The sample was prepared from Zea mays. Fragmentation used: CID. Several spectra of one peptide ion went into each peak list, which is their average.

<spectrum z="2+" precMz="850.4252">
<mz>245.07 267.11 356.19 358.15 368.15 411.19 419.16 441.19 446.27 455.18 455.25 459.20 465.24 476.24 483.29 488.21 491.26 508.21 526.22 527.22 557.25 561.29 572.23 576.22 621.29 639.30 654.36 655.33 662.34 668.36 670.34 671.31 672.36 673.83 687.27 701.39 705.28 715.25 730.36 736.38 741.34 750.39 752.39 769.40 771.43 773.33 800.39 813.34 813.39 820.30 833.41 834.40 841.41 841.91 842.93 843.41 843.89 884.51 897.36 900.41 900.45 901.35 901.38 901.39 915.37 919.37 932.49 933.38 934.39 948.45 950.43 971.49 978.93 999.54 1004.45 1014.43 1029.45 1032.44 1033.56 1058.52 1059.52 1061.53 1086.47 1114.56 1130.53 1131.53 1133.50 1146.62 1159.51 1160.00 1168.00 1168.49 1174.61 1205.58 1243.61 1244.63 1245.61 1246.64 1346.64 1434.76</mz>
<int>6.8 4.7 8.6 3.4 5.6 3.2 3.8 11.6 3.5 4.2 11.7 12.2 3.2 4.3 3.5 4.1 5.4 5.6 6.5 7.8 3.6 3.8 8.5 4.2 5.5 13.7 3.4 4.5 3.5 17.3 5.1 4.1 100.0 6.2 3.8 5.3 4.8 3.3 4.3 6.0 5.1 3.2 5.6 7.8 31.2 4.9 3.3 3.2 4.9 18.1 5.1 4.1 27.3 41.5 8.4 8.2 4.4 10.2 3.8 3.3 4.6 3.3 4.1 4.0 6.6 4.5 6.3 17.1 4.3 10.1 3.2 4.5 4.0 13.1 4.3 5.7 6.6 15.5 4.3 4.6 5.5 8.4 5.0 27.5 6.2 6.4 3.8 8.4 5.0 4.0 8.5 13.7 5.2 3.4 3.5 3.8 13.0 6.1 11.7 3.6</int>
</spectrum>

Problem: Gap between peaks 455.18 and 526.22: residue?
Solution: The spacing comes out at 71.04. That corresponds to alanine (A), residue mass 71.04.

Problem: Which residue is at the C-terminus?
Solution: Arginine, written R.

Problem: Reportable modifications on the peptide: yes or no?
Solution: Yes, it has carbamidomethylation on C9.

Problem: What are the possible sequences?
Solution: EHTSALLNC[+57.0215]IDSALR (99%)

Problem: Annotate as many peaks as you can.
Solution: y4 = 446.27, y5 = 561.29, y7 = 834.40, y8 = 948.45, y9 = 1061.53, y10 = 1174.61, y11 = 1245.61, b2 = 267.11, b3 = 368.15, b4 = 455.18, b5 = 526.22, b6 = 639.30, b7 = 752.39, b12++ = 671.31, b5-H2O = 508.21, b6-H2O = 621.29, p-H2O++ = 841.41, p-NH3++ = 841.91

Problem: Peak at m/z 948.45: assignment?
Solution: Ion y8 is the peak at m/z 948.45: the last 8 residues (NCIDSALR), charge 1+.

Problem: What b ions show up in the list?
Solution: b2, b3, b4, b5, b6, b7 and b12.

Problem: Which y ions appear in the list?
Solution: y4, y5, y7, y8, y9, y10 and y11.